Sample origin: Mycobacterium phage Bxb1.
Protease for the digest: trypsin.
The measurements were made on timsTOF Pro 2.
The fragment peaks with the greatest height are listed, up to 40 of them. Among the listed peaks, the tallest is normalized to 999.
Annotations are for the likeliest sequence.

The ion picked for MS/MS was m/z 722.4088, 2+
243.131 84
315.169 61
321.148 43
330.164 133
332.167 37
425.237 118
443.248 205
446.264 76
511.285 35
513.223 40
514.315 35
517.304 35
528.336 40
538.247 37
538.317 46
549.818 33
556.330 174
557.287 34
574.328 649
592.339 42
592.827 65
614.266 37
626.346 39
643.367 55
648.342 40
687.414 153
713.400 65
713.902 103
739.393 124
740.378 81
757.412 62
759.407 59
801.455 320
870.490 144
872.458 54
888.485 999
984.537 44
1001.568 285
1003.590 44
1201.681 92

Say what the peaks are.
y_4 446.26, y_5 517.30, y_6 574.33, y_7 687.41, y_8 801.46, y_9 888.49, y_10 1001.57, y_12 1201.68, b_2 243.13, b_3 330.16, b_4 443.25, b_5 556.33, b_6 643.37, b_7 757.41, b_8 870.49, y_10-17 984.54, y_12-18^2+ 592.34, y_12-17^2+ 592.83, b_4-18 425.24, b_5-18 538.32, b_7-18 739.39, b_7-17 740.38, a_5 528.34, prec-18^2+ 713.40, prec-17^2+ 713.90

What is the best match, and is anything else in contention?
IESLISNIGAAISR
ID confidence: 99%

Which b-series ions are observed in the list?
b2, b3, b4, b5, b6, b7 and b8.

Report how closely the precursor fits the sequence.
Taking 722.4119 as the calculated m/z, the error equals -4.3 ppm.

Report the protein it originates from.
Tapemeasure protein (22, Q9B099), residues 218 to 231.

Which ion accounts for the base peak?
m/z 888.485: y_9, the last 9 residues (SNIGAAISR), charge 1+.